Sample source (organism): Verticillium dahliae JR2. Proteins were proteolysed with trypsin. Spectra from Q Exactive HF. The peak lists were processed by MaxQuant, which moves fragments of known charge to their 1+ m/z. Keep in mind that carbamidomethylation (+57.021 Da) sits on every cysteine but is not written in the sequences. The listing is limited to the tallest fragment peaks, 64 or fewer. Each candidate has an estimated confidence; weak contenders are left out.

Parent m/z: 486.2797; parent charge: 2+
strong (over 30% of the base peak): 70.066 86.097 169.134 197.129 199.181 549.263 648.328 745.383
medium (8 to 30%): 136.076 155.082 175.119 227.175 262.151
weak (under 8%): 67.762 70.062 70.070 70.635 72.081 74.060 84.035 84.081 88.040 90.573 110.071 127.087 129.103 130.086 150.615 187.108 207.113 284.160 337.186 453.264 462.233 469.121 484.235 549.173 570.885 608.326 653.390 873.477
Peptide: ILPVSAESR - 99%
Formula: C42H74N12O14
Error: +0.1 ppm
Bonds covered: 6 of 8
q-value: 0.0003
Precursor neutral mass: 970.545 Da
Fragment annotation: 70.066 is imm. P, 72.081 is imm. V, 86.097 is imm. L/I, 169.134 is internal-PV-CO, 175.119 is y1, 187.108 is internal-VS, 197.129 is internal-PV, 199.181 is a2, 227.175 is b2, 262.151 is y2, 284.160 is internal-PVS, 462.233 is y4, 549.263 is y5, 648.328 is y6, 745.383 is y7